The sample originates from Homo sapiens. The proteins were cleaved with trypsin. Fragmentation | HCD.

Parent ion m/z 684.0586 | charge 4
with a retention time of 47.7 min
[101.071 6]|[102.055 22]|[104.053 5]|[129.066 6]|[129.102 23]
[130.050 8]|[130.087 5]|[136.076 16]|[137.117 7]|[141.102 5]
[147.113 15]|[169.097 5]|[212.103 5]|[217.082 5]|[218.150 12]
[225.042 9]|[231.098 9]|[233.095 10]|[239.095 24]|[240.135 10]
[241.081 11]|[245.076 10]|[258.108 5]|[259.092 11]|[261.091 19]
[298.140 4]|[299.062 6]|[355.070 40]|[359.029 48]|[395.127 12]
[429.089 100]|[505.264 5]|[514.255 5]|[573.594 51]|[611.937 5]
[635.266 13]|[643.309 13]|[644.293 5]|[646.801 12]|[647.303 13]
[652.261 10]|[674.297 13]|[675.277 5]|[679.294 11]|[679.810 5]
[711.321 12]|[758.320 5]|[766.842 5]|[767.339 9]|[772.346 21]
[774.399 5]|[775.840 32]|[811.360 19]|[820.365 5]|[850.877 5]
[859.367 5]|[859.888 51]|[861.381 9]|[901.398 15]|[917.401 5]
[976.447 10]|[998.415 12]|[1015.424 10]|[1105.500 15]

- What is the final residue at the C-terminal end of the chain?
  K (lysine).

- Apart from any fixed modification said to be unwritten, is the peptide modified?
  Modified: yes (acetylation on the N-terminus).

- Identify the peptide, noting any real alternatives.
  (ac)-SQKQEEENPAEETGEEKQDTQEK - confident, 99%

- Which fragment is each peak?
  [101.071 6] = imm. Q|[102.055 22] = a(1)|[104.053 5] = n/a|[129.066 6] = n/a|[129.102 23] = y(1)-18
[130.050 8] = b(1)|[130.087 5] = y(1)-17|[136.076 16] = n/a|[137.117 7] = n/a|[141.102 5] = n/a
[147.113 15] = y(1)|[169.097 5] = n/a|[212.103 5] = n/a|[217.082 5] = n/a|[218.150 12] = n/a
[225.042 9] = n/a|[231.098 9] = n/a|[233.095 10] = n/a|[239.095 24] = n/a|[240.135 10] = n/a
[241.081 11] = b(2)-17|[245.076 10] = n/a|[258.108 5] = b(2)|[259.092 11] = n/a|[261.091 19] = n/a
[298.140 4] = int. PAE|[299.062 6] = n/a|[355.070 40] = n/a|[359.029 48] = n/a|[395.127 12] = n/a
[429.089 100] = n/a|[505.264 5] = y(4)|[514.255 5] = b(4)|[573.594 51] = y(15)(3+)|[611.937 5] = n/a
[635.266 13] = n/a|[643.309 13] = b(5)|[644.293 5] = n/a|[646.801 12] = y(11)(2+)|[647.303 13] = y(11)(2+)+i
[652.261 10] = n/a|[674.297 13] = n/a|[675.277 5] = n/a|[679.294 11] = n/a|[679.810 5] = n/a
[711.321 12] = y(12)(2+)|[758.320 5] = n/a|[766.842 5] = y(13)-18(2+)|[767.339 9] = y(13)-17(2+)|[772.346 21] = b(6)
[774.399 5] = n/a|[775.840 32] = y(13)(2+)|[811.360 19] = y(14)(2+)|[820.365 5] = n/a|[850.877 5] = y(15)-18(2+)
[859.367 5] = n/a|[859.888 51] = y(15)(2+)|[861.381 9] = n/a|[901.398 15] = b(7)|[917.401 5] = n/a
[976.447 10] = n/a|[998.415 12] = b(8)-17|[1015.424 10] = b(8)|[1105.500 15] = n/a

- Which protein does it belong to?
  Alpha-endosulfine (ENSA, O43768), residues 2 to 24.